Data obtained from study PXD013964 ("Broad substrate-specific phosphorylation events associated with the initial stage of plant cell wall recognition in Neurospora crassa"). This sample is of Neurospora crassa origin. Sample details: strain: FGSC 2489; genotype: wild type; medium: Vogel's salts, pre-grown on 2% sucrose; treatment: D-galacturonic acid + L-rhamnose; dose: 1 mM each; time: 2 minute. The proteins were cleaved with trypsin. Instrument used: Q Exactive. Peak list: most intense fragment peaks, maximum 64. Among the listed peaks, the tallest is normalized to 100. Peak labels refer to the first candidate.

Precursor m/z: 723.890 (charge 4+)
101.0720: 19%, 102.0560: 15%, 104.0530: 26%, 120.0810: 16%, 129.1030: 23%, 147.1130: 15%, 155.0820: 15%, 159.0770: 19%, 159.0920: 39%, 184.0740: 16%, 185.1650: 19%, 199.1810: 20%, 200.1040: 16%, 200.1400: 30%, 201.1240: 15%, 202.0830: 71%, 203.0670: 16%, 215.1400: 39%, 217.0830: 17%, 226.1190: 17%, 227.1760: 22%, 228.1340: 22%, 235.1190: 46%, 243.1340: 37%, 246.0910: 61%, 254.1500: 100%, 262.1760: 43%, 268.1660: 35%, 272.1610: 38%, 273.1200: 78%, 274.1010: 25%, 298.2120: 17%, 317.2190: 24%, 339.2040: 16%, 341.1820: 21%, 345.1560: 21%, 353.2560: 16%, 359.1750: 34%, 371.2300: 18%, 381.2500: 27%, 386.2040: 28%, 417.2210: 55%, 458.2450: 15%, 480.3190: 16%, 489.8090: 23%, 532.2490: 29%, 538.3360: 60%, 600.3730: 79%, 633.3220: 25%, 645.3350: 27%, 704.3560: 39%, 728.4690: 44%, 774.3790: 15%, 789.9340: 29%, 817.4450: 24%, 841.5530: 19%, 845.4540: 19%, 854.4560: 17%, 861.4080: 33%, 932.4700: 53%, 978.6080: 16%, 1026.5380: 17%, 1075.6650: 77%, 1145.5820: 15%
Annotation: no ion series assigned
Shortlist: not identified
Precursor neutral mass: 2891.531 Da